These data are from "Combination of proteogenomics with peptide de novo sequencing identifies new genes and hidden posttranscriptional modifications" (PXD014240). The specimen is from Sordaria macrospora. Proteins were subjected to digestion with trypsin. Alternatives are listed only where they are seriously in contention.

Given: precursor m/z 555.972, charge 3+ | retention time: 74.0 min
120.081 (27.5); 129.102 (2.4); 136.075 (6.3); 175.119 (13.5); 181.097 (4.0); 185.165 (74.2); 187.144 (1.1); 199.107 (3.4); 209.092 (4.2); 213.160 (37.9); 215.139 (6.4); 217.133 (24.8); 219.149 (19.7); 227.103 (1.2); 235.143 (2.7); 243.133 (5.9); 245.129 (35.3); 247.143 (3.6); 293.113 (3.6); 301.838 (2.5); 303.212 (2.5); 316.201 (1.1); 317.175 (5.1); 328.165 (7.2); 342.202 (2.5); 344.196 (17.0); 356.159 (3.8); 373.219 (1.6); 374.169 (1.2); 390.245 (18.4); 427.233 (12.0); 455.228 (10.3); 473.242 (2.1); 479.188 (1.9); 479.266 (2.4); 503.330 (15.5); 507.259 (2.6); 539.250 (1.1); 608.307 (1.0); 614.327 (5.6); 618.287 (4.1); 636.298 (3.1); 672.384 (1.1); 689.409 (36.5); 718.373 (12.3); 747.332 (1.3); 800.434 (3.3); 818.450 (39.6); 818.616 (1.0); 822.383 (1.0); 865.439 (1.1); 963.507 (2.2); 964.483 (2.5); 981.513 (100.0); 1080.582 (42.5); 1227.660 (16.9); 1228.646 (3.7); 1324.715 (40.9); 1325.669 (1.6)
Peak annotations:
| m/z | ion |
|---|---|
| 175.119 | y1 +R |
| 303.212 | y2 +K |
| 390.245 | y3 +S |
| 503.330 | y4 +I |
| 689.409 | y5 +W |
| 818.450 | y6 +E |
| 981.513 | y7 +Y |
| 1080.582 | y8 +V |
| 1227.660 | y9 +F |
| 614.327 | y9++ |
| 1324.715 | y10 +P |
| 213.160 | b2 +VL |
| 342.202 | b3 +E |
| 373.219 | y3-NH3 |
| 672.384 | y5-NH3 |
| 800.434 | y6-H2O |
| 963.507 | y7-H2O |
| 964.483 | y7-NH3 |
| 718.373 | y11-H2O++ |
| 185.165 | a2 |
| 199.107 | internal-EP-CO |
| 209.092 | internal-EP-H2O |
| 215.139 | internal-LE-CO |
| 217.133 | internal-PF-CO |
| 219.149 | internal-FV-CO |
| 227.103 | internal-EP |
| 243.133 | internal-LE |
| 245.129 | internal-PF |
| 247.143 | internal-FV |
| 293.113 | internal-YE |
| 344.196 | internal-PFV |
| 356.159 | internal-EPF-H2O |
| 374.169 | internal-EPF |
| 473.242 | internal-EPFV |
| 479.188 | internal-YEW |
| 507.259 | internal-PFVY |
| 539.250 | internal-FVYE |
| 636.298 | internal-PFVYE |
| 822.383 | internal-PFVYEW |
| 120.081 | F immonium |
| 136.075 | Y immonium |
Top candidate: VLEPFVYEWISKR - 99%
Elemental formula: C81H120N18O20
Cleavages seen: 11 of 12
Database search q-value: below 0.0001
From protein: D-lactate dehydrogenase (cytochrome) (SMACR_02202, A0A8S8ZRL6)
Position in protein: 490-502
Organism: Sordaria macrospora
Measured neutral mass: 1664.894 Da
Residues the ladder does not order: V1-L2